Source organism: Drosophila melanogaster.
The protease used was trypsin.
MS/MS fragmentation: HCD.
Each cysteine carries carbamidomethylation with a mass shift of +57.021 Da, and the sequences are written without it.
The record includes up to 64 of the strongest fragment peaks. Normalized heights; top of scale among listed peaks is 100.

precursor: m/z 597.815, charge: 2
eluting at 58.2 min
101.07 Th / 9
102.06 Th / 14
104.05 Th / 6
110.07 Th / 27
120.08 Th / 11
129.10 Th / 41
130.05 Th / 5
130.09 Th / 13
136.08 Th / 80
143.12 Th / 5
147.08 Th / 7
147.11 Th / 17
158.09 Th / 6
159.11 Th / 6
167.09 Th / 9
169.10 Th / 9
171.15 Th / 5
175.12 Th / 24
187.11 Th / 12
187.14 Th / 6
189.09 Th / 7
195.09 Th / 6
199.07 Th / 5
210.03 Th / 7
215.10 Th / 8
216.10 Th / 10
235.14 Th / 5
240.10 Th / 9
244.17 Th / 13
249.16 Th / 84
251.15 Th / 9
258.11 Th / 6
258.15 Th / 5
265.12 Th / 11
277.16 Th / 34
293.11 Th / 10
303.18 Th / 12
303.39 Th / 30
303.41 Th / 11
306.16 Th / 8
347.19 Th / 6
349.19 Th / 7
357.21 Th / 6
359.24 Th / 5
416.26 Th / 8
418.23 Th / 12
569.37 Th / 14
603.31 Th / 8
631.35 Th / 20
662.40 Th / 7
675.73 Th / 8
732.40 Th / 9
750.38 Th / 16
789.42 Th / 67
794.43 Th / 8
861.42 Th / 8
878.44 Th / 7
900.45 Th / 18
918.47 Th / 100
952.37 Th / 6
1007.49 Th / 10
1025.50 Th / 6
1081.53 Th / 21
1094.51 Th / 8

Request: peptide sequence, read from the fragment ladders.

In neutral form, the 2+ precursor at m/z 597.815 has a mass of 1193.615 Da.

With water plus a proton (19.018) as the starting point, the y ladder from the C-terminus reads:
y1 175.12: +156.10 = R
y2 303.18: +128.06 = Q
y3 416.26: +113.08 = L/I
y5 631.35: +215.09 = a gap that may be N + T, or Q + S (this step gives no order)
y6 732.40: +101.05 = T
y7 789.42: +57.02 = G
y8 918.47: +129.05 = E
y9 1081.53: +163.06 = Y
The last y ion falls 113.09 short of MH+, which corresponds to L/I

What the steps support is LYEGT<gap 215.09>LQR; they leave the rest open. L = Leu or Ile.

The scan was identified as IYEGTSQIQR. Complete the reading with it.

- SQ: calculated 215.091, observed 215.09
Whole peptide: calculated 1193.604 Da, measured 1193.615.

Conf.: 99%
Assigned peaks: {"y(1)": 175.12, "y(2)": 303.18, "y(3)": 416.26, "y(5)": 631.35, "y(6)": 732.40, "y(7)": 789.42, "y(8)": 918.47, "y(9)": 1081.53, "b(2)": 277.16, "y(1)-NH3": 158.09, "y(8)-H2O": 900.45, "a(2)": 249.16, "TS internal": 189.09, "SQ internal": 216.10, "YE-CO internal": 265.12, "YE internal": 293.11, "imm(Q)": 101.07, "imm(E)": 102.06, "imm(Y)": 136.08}